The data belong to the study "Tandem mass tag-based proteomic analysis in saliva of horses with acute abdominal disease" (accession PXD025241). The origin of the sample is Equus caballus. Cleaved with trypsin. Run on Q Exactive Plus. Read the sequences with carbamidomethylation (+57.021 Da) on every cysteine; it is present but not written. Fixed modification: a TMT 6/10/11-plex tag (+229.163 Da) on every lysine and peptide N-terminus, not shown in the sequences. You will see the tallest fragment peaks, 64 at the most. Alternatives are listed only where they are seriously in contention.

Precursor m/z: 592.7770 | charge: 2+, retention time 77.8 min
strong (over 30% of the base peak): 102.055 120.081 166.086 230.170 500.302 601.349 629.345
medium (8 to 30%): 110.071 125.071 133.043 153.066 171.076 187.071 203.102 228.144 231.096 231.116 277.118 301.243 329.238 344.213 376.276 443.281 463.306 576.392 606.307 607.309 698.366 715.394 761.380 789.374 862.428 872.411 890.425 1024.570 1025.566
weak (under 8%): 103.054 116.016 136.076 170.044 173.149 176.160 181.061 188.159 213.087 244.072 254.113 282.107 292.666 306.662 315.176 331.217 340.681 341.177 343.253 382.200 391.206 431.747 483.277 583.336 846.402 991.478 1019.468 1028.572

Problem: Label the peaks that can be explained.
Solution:
* 166.086 = y1 +F
* 329.238 = b1 +V
* 443.281 = b2 +N
* 500.302 = b3 +G
* 629.345 = b4 +E
* 789.374 = b5 +C
* 890.425 = b6 +T
* 1019.468 = b7 +E
* 277.118 = y2-18
* 483.277 = b3-17
* 872.411 = b6-18
* 301.243 = a1
* 601.349 = a4
* 761.380 = a5
* 862.428 = a6
* 187.071 = internal-GE
* 203.102 = internal-TE-28
* 213.087 = internal-TE-18
* 231.096 = internal-TE
* 102.055 = immonium E
* 120.081 = immonium F
* 133.043 = immonium C(cam)
* 230.170 = tag ion

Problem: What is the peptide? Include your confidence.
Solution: {"VNGECTEF": 0.99}

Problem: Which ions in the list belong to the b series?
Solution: b1, b2, b3, b4, b5, b6 and b7.

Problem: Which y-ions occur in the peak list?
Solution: y1.